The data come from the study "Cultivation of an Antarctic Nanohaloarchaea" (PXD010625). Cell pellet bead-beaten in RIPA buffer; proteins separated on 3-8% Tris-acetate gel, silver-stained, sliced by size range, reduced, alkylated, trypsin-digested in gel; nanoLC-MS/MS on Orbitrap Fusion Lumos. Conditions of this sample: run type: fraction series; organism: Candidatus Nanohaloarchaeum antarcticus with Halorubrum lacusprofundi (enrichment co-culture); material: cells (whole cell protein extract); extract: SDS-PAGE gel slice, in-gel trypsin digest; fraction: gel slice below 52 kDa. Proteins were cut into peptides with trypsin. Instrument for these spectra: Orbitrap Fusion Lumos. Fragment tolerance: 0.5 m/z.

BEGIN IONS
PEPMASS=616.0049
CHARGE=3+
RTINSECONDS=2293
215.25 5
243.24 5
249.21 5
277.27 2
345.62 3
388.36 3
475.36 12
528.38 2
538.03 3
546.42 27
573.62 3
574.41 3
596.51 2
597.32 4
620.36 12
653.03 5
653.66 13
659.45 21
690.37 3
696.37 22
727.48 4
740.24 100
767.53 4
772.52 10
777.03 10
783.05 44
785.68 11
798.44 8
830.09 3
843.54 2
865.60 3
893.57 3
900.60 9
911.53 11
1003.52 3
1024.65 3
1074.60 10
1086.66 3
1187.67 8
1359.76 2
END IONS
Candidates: {"YLPLATTE[Carbamidomethyl]GALLASVNR": "70%", "[Carbamidomethyl]-YLPLATTEGALLASVNR": "10%", "something else": "20%"}
Too few site-determining ions to place the modification firmly.
Neutral mass: 1844.993 Da
Peaks accounted for (first sequence):
546.42	y5
659.45	y6 or b6
475.36	y4
785.68	y15^2
1074.60	b10
772.52	y7
900.60	y9
249.21	a2
1086.66	y10
1003.52	b9
388.36	y3
538.03	b10^2
277.27	b2
843.54	y8
1359.76	y13
528.38	y5-H2O